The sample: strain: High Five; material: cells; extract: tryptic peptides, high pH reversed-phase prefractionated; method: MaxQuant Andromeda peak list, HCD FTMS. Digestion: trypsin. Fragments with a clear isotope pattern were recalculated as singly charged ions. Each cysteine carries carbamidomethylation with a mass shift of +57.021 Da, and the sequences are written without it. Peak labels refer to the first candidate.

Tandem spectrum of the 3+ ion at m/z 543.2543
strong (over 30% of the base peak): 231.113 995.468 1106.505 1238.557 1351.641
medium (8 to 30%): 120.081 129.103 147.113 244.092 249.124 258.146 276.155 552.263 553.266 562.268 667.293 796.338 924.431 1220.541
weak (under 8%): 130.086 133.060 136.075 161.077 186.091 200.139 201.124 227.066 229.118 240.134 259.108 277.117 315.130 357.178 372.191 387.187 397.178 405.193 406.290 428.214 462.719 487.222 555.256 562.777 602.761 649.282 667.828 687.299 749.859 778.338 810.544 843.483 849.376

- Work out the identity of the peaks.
  120.08  F immonium
129.10  y1-H2O
130.09  y1-NH3
147.11  y1
200.14  internal AK
201.12  internal LD-CO
229.12  internal LD
244.09  internal DQ
249.12  a2
258.15  y2-H2O
259.11  b2-H2O
276.16  y2
277.12  b2
315.13  internal DQA
357.18  internal LDQ
372.19  b3-H2O
387.19  y3-H2O
405.19  y3
428.21  internal LDQA
462.72  y7++
487.22  b4-H2O
552.26  y4
553.27  y9-H2O++
562.27  y9++
649.28  y5-H2O
667.29  y5
687.30  b6-NH3
749.86  y12++
796.34  y6
924.43  y7
995.47  y8
1106.51  y9-NH3
1220.54  y10-H2O
1238.56  y10
1351.64  y11

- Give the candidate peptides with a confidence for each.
  EFLDQAKEDFEEK - confident, 99%

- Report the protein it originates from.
  cAMP-dependent protein kinase (LOC118276269, A0A9R0EQG0, Spodoptera frugiperda), residues 20 to 32.

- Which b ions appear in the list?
  b2.

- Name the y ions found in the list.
  y1, y2, y3, y4, y5, y6, y7, y8, y9, y10, y11 and y12.